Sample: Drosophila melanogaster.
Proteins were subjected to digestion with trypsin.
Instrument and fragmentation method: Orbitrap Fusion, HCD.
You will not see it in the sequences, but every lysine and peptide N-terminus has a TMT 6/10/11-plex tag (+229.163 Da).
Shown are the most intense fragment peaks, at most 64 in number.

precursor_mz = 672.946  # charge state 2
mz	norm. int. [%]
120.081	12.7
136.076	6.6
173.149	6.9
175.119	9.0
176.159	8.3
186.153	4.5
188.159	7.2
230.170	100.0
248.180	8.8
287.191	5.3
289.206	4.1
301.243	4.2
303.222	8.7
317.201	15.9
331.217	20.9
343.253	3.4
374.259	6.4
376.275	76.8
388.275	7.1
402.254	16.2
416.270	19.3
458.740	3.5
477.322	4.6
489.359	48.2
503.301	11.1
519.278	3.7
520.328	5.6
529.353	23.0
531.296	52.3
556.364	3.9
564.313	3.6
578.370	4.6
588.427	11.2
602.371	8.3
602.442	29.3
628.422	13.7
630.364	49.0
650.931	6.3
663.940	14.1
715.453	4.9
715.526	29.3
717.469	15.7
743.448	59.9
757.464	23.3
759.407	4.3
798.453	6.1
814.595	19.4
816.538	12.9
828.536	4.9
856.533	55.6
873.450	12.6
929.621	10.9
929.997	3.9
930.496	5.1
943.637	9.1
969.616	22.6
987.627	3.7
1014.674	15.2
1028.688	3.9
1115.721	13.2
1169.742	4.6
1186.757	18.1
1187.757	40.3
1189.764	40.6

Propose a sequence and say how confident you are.
TAEVLLLK
Match probability: 99%

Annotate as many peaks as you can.
230.170 = whole tag | 303.222 = a1 | 331.217 = b1 | 374.259 = a2 | 376.275 = y1 | 402.254 = b2 | 489.359 = y2 | 503.301 = a3 | 531.296 = b3 | 602.371 = a4 | 602.442 = y3 | 630.364 = b4 | 663.940 = p-H2O^2 | 715.453 = a5 | 715.526 = y4 | 743.448 = b5 | 814.595 = y5 | 828.536 = a6 | 856.533 = b6 | 943.637 = y6 | 969.616 = b7 | 1014.674 = y7